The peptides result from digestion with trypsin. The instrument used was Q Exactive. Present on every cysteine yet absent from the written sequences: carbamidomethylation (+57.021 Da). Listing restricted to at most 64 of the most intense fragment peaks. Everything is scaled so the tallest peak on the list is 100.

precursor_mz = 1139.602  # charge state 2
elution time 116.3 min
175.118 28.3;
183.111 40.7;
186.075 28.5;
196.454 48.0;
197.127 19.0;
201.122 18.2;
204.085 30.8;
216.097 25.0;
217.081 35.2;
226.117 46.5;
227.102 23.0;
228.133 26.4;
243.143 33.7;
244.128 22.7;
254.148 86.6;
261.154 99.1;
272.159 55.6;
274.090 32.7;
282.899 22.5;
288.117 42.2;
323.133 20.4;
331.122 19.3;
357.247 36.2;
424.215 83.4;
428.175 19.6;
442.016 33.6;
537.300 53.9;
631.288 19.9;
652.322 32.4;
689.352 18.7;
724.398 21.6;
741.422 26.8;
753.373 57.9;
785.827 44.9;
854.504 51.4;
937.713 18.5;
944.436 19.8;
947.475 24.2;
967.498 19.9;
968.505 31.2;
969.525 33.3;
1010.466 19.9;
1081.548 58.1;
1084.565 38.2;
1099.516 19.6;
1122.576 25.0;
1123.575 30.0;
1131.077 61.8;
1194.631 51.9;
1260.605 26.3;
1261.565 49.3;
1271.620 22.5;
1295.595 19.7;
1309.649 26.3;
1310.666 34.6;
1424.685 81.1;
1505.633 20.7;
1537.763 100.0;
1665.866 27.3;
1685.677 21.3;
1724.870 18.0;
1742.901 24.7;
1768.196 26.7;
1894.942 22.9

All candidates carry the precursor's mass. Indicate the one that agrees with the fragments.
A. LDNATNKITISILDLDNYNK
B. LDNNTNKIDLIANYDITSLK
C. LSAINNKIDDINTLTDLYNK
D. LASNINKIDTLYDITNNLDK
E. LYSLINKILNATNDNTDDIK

Select C (LSAINNKIDDINTLTDLYNK). Matched b and y ions per candidate: 3 for A, 1 for B, 19 for C, 8 for D and 0 for E.

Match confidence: 99%
Fragment assignments: 183.111 -> b2-18; 201.122 -> b2; 216.097 -> int(NT); 217.081 -> int(TD); 228.133 -> int(IN); 243.143 -> y2-18; 244.128 -> y2-17; 254.148 -> b3-18; 261.154 -> y2; 272.159 -> b3; 424.215 -> y3; 537.300 -> y4; 652.322 -> y5; 724.398 -> b7-17; 741.422 -> b7; 753.373 -> y6; 854.504 -> b8; 947.475 -> y16^2; 967.498 -> y8; 969.525 -> b9; 1081.548 -> y9; 1084.565 -> b10; 1131.077 -> p-17^2; 1194.631 -> y10; 1309.649 -> y11; 1424.685 -> y12; 1537.763 -> y13; 1665.866 -> y14; 1724.870 -> b16-17